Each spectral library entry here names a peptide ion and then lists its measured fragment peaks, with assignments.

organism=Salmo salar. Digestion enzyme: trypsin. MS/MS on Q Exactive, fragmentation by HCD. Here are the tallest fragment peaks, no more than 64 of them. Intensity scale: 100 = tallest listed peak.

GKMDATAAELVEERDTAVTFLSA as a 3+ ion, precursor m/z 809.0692
169.097	25	b_2-17
169.133	7	?
173.129	9	internal-VT-28
175.119	10	?
177.087	70	y_2
177.100	8	?
178.053	10	?
183.113	10	internal-VT-18
186.124	33	b_2
201.123	43	internal-VT
210.025	30	?
215.139	10	internal-EL-28
221.129	35	internal-TF-28
233.165	13	internal-FL-28
243.134	9	internal-EL
249.123	26	internal-TF
261.160	7	internal-FL
272.161	9	y_3-18
276.172	7	?
290.171	10	y_3
314.169	7	internal-AEL
317.166	8	b_3
390.209	14	?
432.191	27	b_4
503.224	10	b_5
593.099	7	?
604.279	15	b_6
702.319	8	?
746.359	10	b_8
755.371	12	?
766.354	9	?
773.383	9	?
801.368	14	?
850.913	11	?
859.397	22	b_16(2+)
859.921	10	?
868.460	16	?
868.943	10	?
875.393	38	b_9
880.923	10	?
884.413	43	?
894.926	45	b_17(2+)
895.417	56	?
900.444	13	?
929.408	14	?
944.467	29	b_18(2+)
944.955	16	?
983.471	15	?
985.977	74	b_19-18(2+)
988.474	35	b_10
994.976	27	b_19(2+)
1001.475	10	?
1008.496	10	?
1068.530	14	b_20(2+)
1069.018	29	?
1087.553	16	b_11
1097.503	100	?
1114.595	12	?
1115.582	12	?
1213.593	13	?
1296.645	10	?
1314.678	10	?
1594.045	11	?
1793.899	12	?
How sure: firm, 99%

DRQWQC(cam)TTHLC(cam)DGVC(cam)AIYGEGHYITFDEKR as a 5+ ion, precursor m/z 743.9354
254.729	5	?
277.153	6	internal-IY
280.512	5	?
287.691	4	?
303.214	24	y_2
312.728	6	?
325.336	5	?
345.157	9	internal-C(cam)AI
353.155	6	?
381.152	8	internal-GEGH
411.178	6	internal-HLC(cam)
432.257	25	y_3
516.220	24	?
547.281	11	y_4
571.584	9	?
593.263	7	?
598.254	8	b_9-18(2+)
607.256	7	b_9(2+)
607.768	7	?
631.759	12	?
633.814	13	?
657.297	8	?
663.801	23	b_10(2+)
694.353	18	y_5
698.328	7	?
714.328	9	b_5
726.345	32	y_12(2+)
728.350	9	?
739.874	11	?
740.136	27	?
740.385	10	?
758.414	9	?
758.888	9	?
795.393	62	y_6
801.330	32	b_12(2+)
805.397	13	?
807.877	84	y_13(2+)
811.427	13	?
820.364	8	?
829.845	100	b_13(2+)
830.334	63	?
834.421	23	?
864.421	25	y_14(2+)
865.382	26	?
879.373	31	b_14(2+)
899.942	31	y_15(2+)
908.484	50	y_7
913.881	41	?
949.439	9	?
959.392	31	b_15(2+)
960.412	14	?
964.503	8	?
975.408	9	b_7
994.907	28	b_16(2+)
1021.025	8	?
1071.548	58	y_8
1072.773	8	?
1214.530	7	?
1232.596	9	?
1451.696	9	y_12
1458.689	7	?
How sure: firm, 99%

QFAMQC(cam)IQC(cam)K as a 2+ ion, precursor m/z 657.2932
92.103	9	?
92.110	9	?
92.360	36	?
101.072	40	a_1
104.054	53	imm. M
110.072	40	?
112.087	9	?
120.081	90	imm. F
127.087	11	?
129.066	18	?
129.102	100	y_1-18
130.086	13	y_1-17
133.042	12	imm. C(cam)
136.076	34	?
147.113	41	y_1
148.910	10	?
162.383	10	?
166.860	9	?
175.119	10	?
178.053	22	?
186.091	11	?
203.117	11	?
230.129	41	?
231.112	67	?
233.573	10	?
234.037	10	?
234.124	13	?
242.148	10	internal-IQ
247.752	9	?
248.139	62	a_2
258.125	16	b_2-18
272.070	13	?
289.097	13	internal-QC(cam)
289.132	11	y_2-18
300.329	11	?
307.143	93	y_2
311.239	11	?
329.161	14	b_3-18
330.144	39	b_3-17
331.142	14	internal-AMQ
342.112	11	?
385.191	12	?
417.195	23	?
418.175	15	y_3-17
435.202	14	y_3
466.692	12	?
511.836	10	?
674.505	10	?
708.314	50	y_5
819.335	21	?
836.367	15	y_6
954.451	14	?
967.417	13	y_7
968.433	13	?
1038.455	33	y_8
1323.044	12	?
How sure: firm, 99%

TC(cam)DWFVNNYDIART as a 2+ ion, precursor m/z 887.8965
127.973	5	?
129.102	70	?
129.110	8	?
130.065	9	?
133.043	6	imm. C(cam)
136.076	28	imm. Y
149.075	5	?
159.092	48	imm. W
162.397	5	?
170.060	7	?
171.076	7	?
175.119	10	?
185.091	7	?
185.128	7	internal-IA
189.925	6	?
191.781	5	?
204.108	6	?
210.025	16	?
213.028	6	?
223.106	5	?
227.048	9	?
229.098	7	?
232.110	6	?
234.091	7	a_2
240.133	7	?
245.557	7	?
247.651	7	?
262.085	45	b_2
269.987	6	?
276.064	16	internal-C(cam)D
276.168	7	y_2
284.962	7	?
286.104	13	?
347.206	16	y_3
360.797	7	?
377.112	97	b_3
456.610	9	?
460.287	45	y_4
563.190	10	b_4
575.318	14	y_5
665.618	8	?
738.378	11	y_6
852.419	32	y_7
949.444	13	y_8-17
963.442	11	?
966.460	100	y_8
1036.146	9	?
1065.526	95	y_9
1212.598	64	y_10
1398.674	10	y_11
1399.690	11	?
1513.698	30	y_12
1514.730	34	?
How sure: firm, 99%

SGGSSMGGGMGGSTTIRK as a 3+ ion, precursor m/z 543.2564
115.050	10	internal-GG
117.067	23	a_2
120.081	11	?
129.066	7	?
129.103	100	y_1-18
130.086	11	y_1-17
136.076	37	?
143.082	15	?
145.061	64	b_2
147.113	12	y_1
157.061	16	?
161.075	5	?
171.113	5	?
172.072	6	internal-GGG
174.088	14	a_3
175.120	20	?
184.072	7	b_3-18
191.085	11	?
202.083	36	b_3
207.114	10	?
214.083	11	?
227.115	24	?
235.110	5	?
244.093	5	?
244.168	5	?
246.128	11	?
267.118	10	?
271.103	12	b_4-18
303.113	5	internal-MGGG
303.215	15	y_2
381.727	5	y_7(2+)
410.239	18	y_8(2+)
416.300	5	y_3
430.252	6	?
475.755	5	y_9(2+)
476.249	5	?
504.267	6	y_10(2+)
511.318	11	?
517.350	12	y_4
532.783	7	y_11(2+)
561.291	44	y_12(2+)
618.395	18	y_5
626.816	13	y_13(2+)
627.308	13	?
628.334	7	?
629.342	12	?
634.346	6	?
663.358	12	?
670.320	10	y_14(2+)
691.376	24	?
703.397	15	?
705.424	14	y_6
714.354	5	?
717.431	6	?
731.392	5	?
748.410	5	?
762.453	30	y_7
770.864	5	y_17(2+)
802.443	5	y_8-17
819.470	88	y_8
950.508	12	y_9
1007.528	5	y_10
1064.566	13	y_11
1121.569	39	y_12
How sure: firm, 99%

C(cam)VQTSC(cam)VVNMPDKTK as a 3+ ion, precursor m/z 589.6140
128.295	4	?
129.103	53	y_1-18
133.043	32	a_1
136.076	9	?
141.102	9	?
147.113	5	y_1
157.060	5	?
174.255	5	?
185.091	9	internal-PD-28
212.103	7	?
213.087	14	internal-PD
214.119	8	internal-VN
215.084	13	?
226.118	9	?
232.111	100	a_2
248.160	7	y_2
258.109	6	?
260.107	11	b_2
341.181	37	internal-PDK
366.222	6	?
376.255	16	y_3
418.194	7	?
442.228	10	internal-PDKT
455.212	6	?
540.226	7	?
541.204	9	?
557.250	8	?
559.230	8	?
606.437	8	?
649.531	11	?
719.373	15	y_6
816.392	8	y_7-17
833.416	45	y_7
834.431	9	?
932.490	12	y_8
933.486	13	y_8 M+1
1231.895	8	?
How sure: firm, 99%